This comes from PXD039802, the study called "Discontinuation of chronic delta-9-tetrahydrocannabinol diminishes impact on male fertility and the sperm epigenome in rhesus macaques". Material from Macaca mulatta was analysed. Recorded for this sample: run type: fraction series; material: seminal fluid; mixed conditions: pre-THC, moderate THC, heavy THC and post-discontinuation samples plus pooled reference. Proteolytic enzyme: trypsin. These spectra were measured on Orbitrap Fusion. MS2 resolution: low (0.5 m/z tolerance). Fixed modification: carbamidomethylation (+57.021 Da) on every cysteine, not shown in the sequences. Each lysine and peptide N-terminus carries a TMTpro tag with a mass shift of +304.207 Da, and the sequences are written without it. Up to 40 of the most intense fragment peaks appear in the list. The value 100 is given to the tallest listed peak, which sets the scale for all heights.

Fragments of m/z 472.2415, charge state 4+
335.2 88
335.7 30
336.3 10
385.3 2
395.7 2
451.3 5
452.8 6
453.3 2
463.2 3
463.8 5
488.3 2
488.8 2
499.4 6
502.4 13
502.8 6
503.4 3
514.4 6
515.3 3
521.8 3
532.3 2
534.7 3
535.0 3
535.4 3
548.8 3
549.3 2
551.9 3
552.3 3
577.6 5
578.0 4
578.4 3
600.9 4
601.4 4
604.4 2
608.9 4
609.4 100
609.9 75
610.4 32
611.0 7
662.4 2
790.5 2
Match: GHYQNVVDVREEH, firm, 99%
Modified residues: only the fixed ones
Molecular formula: C75[13C]7H125N23[15N]2O26
Calculated monoisotopic mass: 1884.9403 Da
Bond coverage: 6 of 12
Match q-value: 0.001
Peptide ends: one end was not made by the enzyme
Order taken from the database: G1-H2, N5-V6, V9-H13
Ion assignments:
mz,ion
335.2,y5++
499.4,b2
502.4,b6++
548.8,y9++
551.9,b7++
609.4,b8++
662.4,b3
790.5,b4